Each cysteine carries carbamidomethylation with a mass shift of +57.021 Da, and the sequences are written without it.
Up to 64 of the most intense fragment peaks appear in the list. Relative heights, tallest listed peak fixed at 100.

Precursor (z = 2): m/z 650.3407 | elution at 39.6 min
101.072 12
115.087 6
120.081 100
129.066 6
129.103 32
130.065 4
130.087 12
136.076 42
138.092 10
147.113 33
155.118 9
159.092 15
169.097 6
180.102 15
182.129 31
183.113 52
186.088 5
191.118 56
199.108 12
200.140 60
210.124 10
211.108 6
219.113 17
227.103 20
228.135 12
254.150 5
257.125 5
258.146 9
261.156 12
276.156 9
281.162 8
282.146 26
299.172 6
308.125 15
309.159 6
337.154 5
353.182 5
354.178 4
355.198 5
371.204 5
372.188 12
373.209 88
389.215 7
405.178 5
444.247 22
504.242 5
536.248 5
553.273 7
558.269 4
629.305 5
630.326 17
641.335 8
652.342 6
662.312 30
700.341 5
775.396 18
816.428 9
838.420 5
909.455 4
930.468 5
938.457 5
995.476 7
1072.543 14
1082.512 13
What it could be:
1. QVAANSVWAPEK | 0.99
Modifications: none | Chemical formula: C58H90N16O18 | Explained intensity: 50%
Peak assignments: 101.07 (a1), 129.10 (y1-H2O), 130.09 (y1-NH3), 147.11 (y1), 159.09 (W immonium), 169.10 (internal-AP), 186.09 (internal-AN), 199.11 (internal-PE-CO), 200.14 (a2), 210.12 (b2-H2O), 211.11 (b2-NH3), 227.10 (internal-PE), 228.14 (b2), 257.13 (internal-AAN), 258.15 (y2-H2O), 276.16 (y2), 281.16 (b3-H2O), 282.15 (b3-NH3), 299.17 (b3), 353.18 (b4-NH3), 355.20 (y3-H2O), 372.19 (internal-ANSV), 373.21 (y3), 444.25 (y4), 553.27 (b6-H2O), 630.33 (y5), 641.34 (prec-H2O++), 652.34 (b7-H2O), 816.43 (y7), 838.42 (b8-H2O), 909.46 (b9-H2O), 930.47 (y8), 1072.54 (y10)
Probably co-isolated: AFSGYLGTDQNK [z=2] - 219.11 (b2), 261.16 (y2), 389.22 (y3), 504.24 (y4), 662.31 (y6), 775.40 (y7), 938.46 (y8), 995.48 (y9), 1082.51 (y10)

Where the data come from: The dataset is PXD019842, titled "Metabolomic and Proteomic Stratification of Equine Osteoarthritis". Sampled organism(s): Equus caballus. Experimental condition: material: synovial fluid; extract: ProteoMiner depleted. Protein digestion was performed with trypsin. Mass spectrometer: Q Exactive.